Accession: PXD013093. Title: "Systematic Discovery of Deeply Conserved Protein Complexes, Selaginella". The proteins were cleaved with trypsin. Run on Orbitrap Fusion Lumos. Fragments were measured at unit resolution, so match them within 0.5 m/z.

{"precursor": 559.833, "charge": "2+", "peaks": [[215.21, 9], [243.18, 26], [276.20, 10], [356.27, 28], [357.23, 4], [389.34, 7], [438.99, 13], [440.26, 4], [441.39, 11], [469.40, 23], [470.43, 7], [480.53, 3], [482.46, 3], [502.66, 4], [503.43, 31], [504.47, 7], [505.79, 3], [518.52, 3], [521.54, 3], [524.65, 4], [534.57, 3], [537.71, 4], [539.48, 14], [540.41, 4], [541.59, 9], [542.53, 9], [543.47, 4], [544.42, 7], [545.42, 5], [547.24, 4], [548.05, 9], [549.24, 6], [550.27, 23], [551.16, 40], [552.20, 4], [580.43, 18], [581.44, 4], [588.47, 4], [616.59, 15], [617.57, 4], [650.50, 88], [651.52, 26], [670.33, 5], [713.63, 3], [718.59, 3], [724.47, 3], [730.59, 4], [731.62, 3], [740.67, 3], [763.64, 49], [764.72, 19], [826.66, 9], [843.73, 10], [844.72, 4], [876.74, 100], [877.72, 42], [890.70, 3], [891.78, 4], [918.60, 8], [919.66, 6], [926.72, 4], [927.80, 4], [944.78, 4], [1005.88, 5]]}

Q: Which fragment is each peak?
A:
  276.20 y(2)
  389.34 y(3)
  503.43 y(4)
  650.50 y(5)
  763.64 y(6)
  876.74 y(7)
  438.99 y(7) 2+
  243.18 b(2)
  356.27 b(3)
  469.40 b(4)
  616.59 b(5)
  730.59 b(6)
  843.73 b(7)
  944.78 b(8)
  713.63 b(6)-NH3
  826.66 b(7)-NH3
  926.72 b(8)-H2O
  215.21 a(2)
  441.39 a(4)
  551.16 parent-H2O 2+
  357.23 b(3) iso1
  470.43 b(4) iso1
  504.47 y(4) iso1
  617.57 b(5) iso1
  651.52 y(5) iso1
  764.72 y(6) iso1
  844.72 b(7) iso1
  877.72 y(7) iso1

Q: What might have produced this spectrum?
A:
- LELLFNLTR: confident, 99%

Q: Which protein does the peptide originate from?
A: Uncharacterized protein (SELMODRAFT_437723, D8QP52), residues 51 to 59; the same sequence is also encoded elsewhere (other genes: 1).

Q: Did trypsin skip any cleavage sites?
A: Missed sites: 0.

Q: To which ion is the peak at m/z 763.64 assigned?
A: Identity of m/z 763.64: y(6) - the last 6 residues (LFNLTR), charge 1+.

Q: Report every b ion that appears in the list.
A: b2, b3, b4, b5, b6, b7 and b8.